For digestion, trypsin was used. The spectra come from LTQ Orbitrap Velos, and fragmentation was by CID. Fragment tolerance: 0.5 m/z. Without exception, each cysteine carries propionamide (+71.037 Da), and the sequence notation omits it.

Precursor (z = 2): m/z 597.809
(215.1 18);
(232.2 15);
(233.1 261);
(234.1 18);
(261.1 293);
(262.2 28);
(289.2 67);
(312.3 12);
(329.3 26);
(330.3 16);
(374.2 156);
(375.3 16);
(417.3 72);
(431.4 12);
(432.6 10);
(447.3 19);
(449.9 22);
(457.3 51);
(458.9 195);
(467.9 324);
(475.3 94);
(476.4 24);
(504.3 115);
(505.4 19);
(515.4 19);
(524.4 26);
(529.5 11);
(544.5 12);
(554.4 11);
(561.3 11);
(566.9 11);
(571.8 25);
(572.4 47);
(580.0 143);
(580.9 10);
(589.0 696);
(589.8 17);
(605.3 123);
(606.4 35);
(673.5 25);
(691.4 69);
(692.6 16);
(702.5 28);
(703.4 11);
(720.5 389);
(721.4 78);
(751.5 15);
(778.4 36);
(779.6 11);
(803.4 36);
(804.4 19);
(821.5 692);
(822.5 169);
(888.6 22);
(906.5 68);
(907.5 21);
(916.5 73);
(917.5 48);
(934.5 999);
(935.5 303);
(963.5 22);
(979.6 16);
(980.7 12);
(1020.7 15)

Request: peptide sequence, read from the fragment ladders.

The uncharged mass of the precursor at m/z 597.809 (2+) is 1193.603 Da.

y fragments, read from the C-terminus, starting with one water and one proton (19.018):
y2 232.2: +213.2 = a gap consistent with G + R, or N + V
y3 289.2: +57.0 = G
y4 417.3: +128.1 = K/Q
y5 504.3: +87.0 = S
y6 605.3: +101.0 = T
y7 720.5: +115.2 = D
y8 821.5: +101.0 = T
y9 934.5: +113.0 = L/I
From the final y ion to the full peptide (MH+): 260.1 = a gap consistent with E + M, or F + L/I, or L/I + M(+15.99), or P + Y

b ladder (N-terminus first), start = proton (1.007):
b2 261.1: +260.1 = a gap consistent with E + M, or F + L/I, or L/I + M(+15.99), or P + Y
b3 374.2: +113.1 = L/I
b4 475.3: +101.1 = T
b6 691.4: +216.1 = a gap consistent with D + T, or E + S
b7 778.4: +87.0 = S
b8 906.5: +128.1 = K/Q
b9 963.5: +57.0 = G
Going from the last b ion to the whole peptide (MH+ minus water): 213.1 = a gap consistent with G + R, or N + V

Together the steps give [260.1 Da]LTDTS(K/Q)G[213.2 Da], with each open stretch written as its mass. Each L may be isoleucine.

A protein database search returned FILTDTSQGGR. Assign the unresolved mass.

FI accounts for the 260.1 gap (calc. 260.152).
GR accounts for the 213.2 gap (calc. 213.123).
Peptide mass: 1193.604 Da (calculated).

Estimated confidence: confident, 99%
Ions assigned: 232.2 is y2, 233.1 is a2, 261.1 is b2, 289.2 is y3, 374.2 is b3, 375.3 is b3 M+1, 417.3 is y4, 457.3 is b4-18, 458.9 is y9-18^2+, 467.9 is y9^2+, 475.3 is b4, 476.4 is b4 M+1, 504.3 is y5, 505.4 is y5 M+1, 524.4 is y10^2+, 572.4 is b5-18, 589.0 is p-18^2+, 605.3 is y6, 606.4 is y6 M+1, 673.5 is b6-18, 691.4 is b6, 692.6 is b6 M+1, 702.5 is y7-18, 720.5 is y7, 721.4 is y7 M+1, 778.4 is b7, 779.6 is b7 M+1, 803.4 is y8-18, 821.5 is y8, 822.5 is y8 M+1, 888.6 is b8-18, 906.5 is b8, 907.5 is b8 M+1, 916.5 is y9-18, 934.5 is y9, 935.5 is y9 M+1, 963.5 is b9